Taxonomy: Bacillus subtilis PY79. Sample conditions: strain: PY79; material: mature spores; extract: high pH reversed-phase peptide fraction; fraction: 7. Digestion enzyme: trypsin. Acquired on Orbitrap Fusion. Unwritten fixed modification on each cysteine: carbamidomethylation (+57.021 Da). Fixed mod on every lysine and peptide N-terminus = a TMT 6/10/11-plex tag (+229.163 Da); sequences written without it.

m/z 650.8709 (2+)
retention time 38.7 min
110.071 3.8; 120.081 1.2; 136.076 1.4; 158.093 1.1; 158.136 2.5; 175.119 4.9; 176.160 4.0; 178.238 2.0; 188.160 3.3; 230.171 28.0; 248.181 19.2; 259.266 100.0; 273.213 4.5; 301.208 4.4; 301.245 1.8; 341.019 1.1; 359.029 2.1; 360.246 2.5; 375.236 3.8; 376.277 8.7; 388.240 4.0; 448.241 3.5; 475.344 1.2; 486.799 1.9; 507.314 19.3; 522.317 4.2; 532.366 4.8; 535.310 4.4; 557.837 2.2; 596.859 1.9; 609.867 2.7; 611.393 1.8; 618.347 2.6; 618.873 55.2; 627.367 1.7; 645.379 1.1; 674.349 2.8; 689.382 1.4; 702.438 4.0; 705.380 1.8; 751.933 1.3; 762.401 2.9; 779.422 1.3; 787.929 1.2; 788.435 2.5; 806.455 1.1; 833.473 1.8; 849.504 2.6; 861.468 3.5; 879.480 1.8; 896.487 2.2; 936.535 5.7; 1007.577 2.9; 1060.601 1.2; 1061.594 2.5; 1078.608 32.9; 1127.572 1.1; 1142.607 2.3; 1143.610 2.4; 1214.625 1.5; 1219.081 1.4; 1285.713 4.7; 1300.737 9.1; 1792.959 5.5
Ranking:
  ASFM(ox)SGVK: 90%
Mass error: +0.8 ppm; Share of listed intensity explained: 41%; Backbone bonds with an ion: 6 of 7; Source protein: 4-hydroxy-tetrahydrodipicolinate reductase (dapB, P42976); Taxon: Bacillus subtilis; Measured neutral mass: 1299.727 Da
Peaks accounted for: 120.081 [F immonium], 230.171 [cleaved tag], 273.213 [a1], 301.208 [b1], 360.246 [a2], 376.277 [y1], 388.240 [b2], 475.344 [y2], 507.314 [a3], 532.366 [y3], 535.310 [b3], 618.347 [b4-64], 618.873 [precursor-64^2], 702.438 [y5-64], 705.380 [b5-64], 762.401 [b6-64], 849.504 [y6-64], 861.468 [b7-64], 936.535 [y7-64], 1300.737 [precursor]